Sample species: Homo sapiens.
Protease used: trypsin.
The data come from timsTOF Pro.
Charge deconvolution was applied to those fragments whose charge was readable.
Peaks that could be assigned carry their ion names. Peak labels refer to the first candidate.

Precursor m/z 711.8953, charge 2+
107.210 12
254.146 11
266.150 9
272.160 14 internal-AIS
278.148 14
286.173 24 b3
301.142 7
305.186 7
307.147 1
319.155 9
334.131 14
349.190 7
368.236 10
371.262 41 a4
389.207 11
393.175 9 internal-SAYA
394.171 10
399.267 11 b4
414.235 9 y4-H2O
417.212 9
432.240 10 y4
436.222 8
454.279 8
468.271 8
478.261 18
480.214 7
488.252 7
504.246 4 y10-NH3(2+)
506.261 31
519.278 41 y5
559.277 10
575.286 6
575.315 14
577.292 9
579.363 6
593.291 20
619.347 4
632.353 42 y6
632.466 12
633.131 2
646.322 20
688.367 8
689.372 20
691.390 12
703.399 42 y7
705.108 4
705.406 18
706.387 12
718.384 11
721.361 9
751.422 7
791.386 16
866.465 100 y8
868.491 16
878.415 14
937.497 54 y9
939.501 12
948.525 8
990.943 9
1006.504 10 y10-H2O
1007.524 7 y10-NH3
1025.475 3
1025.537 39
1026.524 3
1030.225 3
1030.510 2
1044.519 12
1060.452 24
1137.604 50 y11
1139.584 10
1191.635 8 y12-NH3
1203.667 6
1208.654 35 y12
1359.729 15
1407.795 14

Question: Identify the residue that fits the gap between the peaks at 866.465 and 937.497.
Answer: Measured gap 71.032 versus residue mass 71.037: a match to alanine (A).

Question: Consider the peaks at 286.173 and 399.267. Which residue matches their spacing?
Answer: The gap is 113.094, which matches leucine or isoleucine (L/I), residue mass 113.084.

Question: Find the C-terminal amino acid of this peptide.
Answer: That is lysine (K).

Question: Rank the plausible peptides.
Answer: TLAISAYALSLGDK (prob. 99%)

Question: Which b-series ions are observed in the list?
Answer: b3 and b4.

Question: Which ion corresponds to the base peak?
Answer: m/z 866.465 represents y8, namely the last 8 residues (YALSLGDK), charge 1+.

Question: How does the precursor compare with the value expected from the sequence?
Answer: Theoretical m/z = 711.8956, thus error = -0.4 ppm.